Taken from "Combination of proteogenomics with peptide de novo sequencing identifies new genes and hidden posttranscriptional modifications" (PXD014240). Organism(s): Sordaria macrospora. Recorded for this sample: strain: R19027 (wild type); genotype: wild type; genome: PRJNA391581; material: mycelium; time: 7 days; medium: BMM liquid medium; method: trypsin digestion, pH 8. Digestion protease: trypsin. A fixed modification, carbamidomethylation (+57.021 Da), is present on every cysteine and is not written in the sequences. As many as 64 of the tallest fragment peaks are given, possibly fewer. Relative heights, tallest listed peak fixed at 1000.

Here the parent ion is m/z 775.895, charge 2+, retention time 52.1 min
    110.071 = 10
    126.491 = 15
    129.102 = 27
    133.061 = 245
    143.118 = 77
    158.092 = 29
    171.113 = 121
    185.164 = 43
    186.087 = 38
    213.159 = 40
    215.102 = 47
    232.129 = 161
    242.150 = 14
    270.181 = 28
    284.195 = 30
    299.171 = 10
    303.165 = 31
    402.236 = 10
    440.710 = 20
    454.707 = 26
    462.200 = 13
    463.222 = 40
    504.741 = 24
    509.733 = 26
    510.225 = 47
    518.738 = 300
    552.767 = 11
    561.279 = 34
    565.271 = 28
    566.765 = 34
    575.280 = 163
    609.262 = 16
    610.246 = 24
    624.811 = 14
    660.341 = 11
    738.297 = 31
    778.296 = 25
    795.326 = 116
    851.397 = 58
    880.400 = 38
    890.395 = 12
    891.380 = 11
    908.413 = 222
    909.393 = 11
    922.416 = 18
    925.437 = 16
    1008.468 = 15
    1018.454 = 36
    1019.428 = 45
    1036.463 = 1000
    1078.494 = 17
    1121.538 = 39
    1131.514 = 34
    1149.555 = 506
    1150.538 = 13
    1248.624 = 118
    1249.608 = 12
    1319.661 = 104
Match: NAIEHDDIQIVAVN
P(correct): 0.99
Other contenders: nothing close
Mods: none | Calculated monoisotopic mass: 1549.7736 Da | Intensity explained: 87% | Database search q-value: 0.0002 | Protein match: Glyceraldehyde-3-phosphate dehydrogenase (GPD, Q8WZN0) | Position in protein: 20-33 | Species: Sordaria macrospora | Peptide ends: one end was not made by the enzyme
Matched peaks: 133.061 y1, 232.129 y2, 303.165 y3, 402.236 y4, 186.087 b2, 299.171 b3, 565.271 b5, 795.326 b7, 908.413 b8, 454.707 b8^2, 1036.463 b9, 518.738 b9^2, 1149.555 b10, 575.280 b10^2, 1248.624 b11, 624.811 b11^2, 1319.661 b12, 660.341 b12^2, 215.102 y2-NH3, 778.296 b7-NH3, 890.395 b8-H2O, 891.380 b8-NH3, 1018.454 b9-H2O, 509.733 b9-H2O^2, 510.225 b9-NH3^2, 566.765 b10-NH3^2, 158.092 a2, 1008.468 a9, 143.118 internal VA-CO, 171.113 internal VA, 185.164 internal IV-CO, 213.159 internal IV, 242.150 internal IQ, 270.181 internal VAV, 284.195 internal IVA, 110.071 H immonium